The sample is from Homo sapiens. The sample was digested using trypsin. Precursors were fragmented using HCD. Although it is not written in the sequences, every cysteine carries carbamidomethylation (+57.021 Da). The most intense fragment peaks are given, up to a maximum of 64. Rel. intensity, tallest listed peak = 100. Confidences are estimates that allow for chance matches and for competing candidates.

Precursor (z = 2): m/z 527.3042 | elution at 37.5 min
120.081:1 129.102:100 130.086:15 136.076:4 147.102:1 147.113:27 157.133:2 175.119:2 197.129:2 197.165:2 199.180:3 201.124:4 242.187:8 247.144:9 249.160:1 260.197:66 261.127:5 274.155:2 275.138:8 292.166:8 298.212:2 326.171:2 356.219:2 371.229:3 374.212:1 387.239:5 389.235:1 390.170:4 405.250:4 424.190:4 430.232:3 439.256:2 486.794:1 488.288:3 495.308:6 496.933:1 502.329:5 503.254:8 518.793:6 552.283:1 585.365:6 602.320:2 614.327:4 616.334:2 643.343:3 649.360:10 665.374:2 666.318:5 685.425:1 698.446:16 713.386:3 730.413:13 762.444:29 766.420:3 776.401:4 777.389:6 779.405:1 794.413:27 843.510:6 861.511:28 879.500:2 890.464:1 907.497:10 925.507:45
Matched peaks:
y1 +K 147.113
y2 +I 260.197
y4 +LE 502.329
y5 +M(ox) 649.360
y6 +I 762.444
y7 +Y 925.507
b2 +KY 292.166
b3 +I 405.250
b4 +M(ox) 552.283
b5 +L 665.374
b6 +E 794.413
b7 +I 907.497
y1-18 129.102
y1-17 130.086
y2-18 242.187
y3-18 371.229
y5-64 585.365
y6-64 698.446
y7-64 861.511
b2-18 274.155
b2-17 275.138
b3-18 387.239
b4-64 488.288
b6-64 730.413
b6-18 776.401
b6-17 777.389
b7-17 890.464
a6 766.420
a7 879.500
parent-64^2 495.308
parent-17^2 518.793
int. IM(ox) 261.127
int. LEI 356.219
int. IM(ox)L 374.212
int. M(ox)LE 390.170
int. YIM(ox) 424.190
int. IM(ox)LE 503.254
imm. Y 136.076
Putative peptide: KYIM(ox)LEIK, high, 99%
Chemical formula: C49H84N10O13S | Monoisotopic mass: 1052.5940 Da | Matched intensity: 88% | Backbone bonds with an ion: 7 of 7 | Protein: Rho GTPase-activating protein 22 (ARHGAP22, Q7Z5H3) | Residues: 648-655 | Protein's organism: Homo sapiens | Precursor neutral mass: 1052.594 Da | Order taken from the database: none